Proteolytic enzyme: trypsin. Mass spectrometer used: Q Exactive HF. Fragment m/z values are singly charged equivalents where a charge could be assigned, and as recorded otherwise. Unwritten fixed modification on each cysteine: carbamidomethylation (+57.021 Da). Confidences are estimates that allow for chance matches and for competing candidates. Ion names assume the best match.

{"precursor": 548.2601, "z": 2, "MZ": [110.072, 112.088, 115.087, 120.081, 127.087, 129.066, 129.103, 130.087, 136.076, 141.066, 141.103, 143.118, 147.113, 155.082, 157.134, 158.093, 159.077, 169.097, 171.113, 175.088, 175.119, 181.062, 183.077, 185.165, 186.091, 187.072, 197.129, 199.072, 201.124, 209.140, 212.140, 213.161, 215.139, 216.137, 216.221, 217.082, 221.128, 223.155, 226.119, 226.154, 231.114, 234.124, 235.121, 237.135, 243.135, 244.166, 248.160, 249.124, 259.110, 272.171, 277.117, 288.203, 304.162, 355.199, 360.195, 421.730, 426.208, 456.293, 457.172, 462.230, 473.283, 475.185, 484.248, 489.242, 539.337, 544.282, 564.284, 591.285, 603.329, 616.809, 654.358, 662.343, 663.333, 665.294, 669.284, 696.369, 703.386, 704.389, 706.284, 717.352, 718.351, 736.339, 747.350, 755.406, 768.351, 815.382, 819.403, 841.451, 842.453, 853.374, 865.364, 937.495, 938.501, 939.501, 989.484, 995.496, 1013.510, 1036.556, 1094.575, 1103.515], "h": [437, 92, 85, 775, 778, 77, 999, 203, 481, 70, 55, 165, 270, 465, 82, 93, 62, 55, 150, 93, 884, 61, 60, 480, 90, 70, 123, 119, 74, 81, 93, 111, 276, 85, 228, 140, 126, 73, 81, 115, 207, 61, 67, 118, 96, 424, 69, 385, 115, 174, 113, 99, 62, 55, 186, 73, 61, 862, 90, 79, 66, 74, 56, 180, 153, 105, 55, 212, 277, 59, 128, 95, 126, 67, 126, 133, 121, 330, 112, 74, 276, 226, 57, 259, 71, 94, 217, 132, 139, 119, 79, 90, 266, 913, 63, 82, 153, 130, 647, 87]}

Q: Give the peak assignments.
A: imm(R-NH3) = 112.088 | imm(F) = 120.081 | y1-NH3 = 158.093 | y1 = 175.119 | a2 = 249.124 | b2-H2O = 259.110 | b2 = 277.117 | y2 = 288.203 | y4 = 456.293 | b4-H2O = 475.185 | y5 = 603.329 | y6-CH4SO = 654.358 | y6 = 718.351 | y7-CH4SO = 755.406 | y7 = 819.403

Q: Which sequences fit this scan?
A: EFTDM(ox)PALR, secure, 99%

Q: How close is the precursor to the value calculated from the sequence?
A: A theoretical m/z of 548.2606 puts the error at -0.9 ppm.